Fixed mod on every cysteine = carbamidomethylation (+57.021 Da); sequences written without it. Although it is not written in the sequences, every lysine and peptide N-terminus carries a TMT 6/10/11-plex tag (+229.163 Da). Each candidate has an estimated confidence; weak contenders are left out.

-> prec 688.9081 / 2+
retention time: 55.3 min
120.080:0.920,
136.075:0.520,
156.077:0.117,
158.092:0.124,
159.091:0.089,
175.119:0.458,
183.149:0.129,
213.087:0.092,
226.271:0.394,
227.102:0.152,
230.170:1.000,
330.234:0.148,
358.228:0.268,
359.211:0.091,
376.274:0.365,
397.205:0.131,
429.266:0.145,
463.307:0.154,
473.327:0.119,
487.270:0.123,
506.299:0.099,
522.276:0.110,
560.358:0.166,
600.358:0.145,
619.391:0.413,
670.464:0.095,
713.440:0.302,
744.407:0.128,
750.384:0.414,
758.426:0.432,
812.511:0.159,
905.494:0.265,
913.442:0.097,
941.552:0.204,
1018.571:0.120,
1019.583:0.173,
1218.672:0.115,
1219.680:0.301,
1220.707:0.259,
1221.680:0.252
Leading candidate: QALTDFLLAR (99%)
Modifications: only the fixed ones | Monoisotopic mass: 1375.8026 Da | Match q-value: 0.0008 | Source protein: Conserved oligomeric Golgi complex subunit 1 (COG1, Q8WTW3) | Observed mass: 1375.802 Da
What each peak is: whole tag = 230.170, F immonium = 120.080, y1 = 175.119, b5 = 758.426, y5 = 619.391, b1 = 358.228, b6 = 905.494, y9 = 1019.583, a1 = 330.234, b2 = 429.266, y1-NH3 = 158.092, b7 = 1018.571

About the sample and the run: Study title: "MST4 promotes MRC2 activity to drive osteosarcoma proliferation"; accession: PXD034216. Organism of origin: Homo sapiens. Sample details: strain: SaOS-2; material: osteosarcoma cells; tmt mix: MST4 overexpression and empty vector control, three replicates each. Enzymatic digestion was performed using trypsin. Instrument: Orbitrap Fusion; fragmentation: HCD.